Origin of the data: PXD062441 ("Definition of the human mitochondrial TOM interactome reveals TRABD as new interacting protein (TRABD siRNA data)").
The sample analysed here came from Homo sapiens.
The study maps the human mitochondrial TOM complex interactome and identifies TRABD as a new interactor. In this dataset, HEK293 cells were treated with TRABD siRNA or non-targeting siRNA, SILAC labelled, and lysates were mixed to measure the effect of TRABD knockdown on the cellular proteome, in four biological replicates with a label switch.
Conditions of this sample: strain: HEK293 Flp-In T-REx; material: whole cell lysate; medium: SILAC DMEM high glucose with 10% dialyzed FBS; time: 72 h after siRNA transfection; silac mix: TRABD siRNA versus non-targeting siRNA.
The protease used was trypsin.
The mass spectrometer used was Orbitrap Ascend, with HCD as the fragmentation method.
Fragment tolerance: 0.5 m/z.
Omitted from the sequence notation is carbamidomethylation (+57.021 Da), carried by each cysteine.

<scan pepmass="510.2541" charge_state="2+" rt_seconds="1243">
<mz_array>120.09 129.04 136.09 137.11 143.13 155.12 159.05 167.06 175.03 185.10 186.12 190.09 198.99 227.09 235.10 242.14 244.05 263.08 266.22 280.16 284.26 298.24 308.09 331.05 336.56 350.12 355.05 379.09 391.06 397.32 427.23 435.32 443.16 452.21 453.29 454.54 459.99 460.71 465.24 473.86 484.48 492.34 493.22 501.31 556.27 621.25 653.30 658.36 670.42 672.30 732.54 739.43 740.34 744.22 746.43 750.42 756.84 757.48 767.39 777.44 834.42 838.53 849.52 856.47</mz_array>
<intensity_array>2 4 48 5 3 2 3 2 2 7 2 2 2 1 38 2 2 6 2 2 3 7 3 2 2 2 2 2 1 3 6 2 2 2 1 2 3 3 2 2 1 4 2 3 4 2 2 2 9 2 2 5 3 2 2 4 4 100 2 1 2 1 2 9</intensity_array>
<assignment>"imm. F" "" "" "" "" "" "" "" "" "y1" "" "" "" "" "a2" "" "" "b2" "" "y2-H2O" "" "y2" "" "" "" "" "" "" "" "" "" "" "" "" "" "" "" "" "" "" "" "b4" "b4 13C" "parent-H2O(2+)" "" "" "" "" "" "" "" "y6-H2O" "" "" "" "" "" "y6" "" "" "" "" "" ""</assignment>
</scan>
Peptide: DFQTETIR(+10)
Confidence: 0.98
Modified residues: a heavy SILAC label on R8
Chemical formula: C37[13C]6H68N8[15N]4O16
Monoisotopic mass: 1018.4959 Da
Mass error: -2.2 ppm
Share of listed intensity explained: 49%
Bond coverage: 4 of 7
Protein: UBX domain-containing protein 7 (UBXN7, O94888)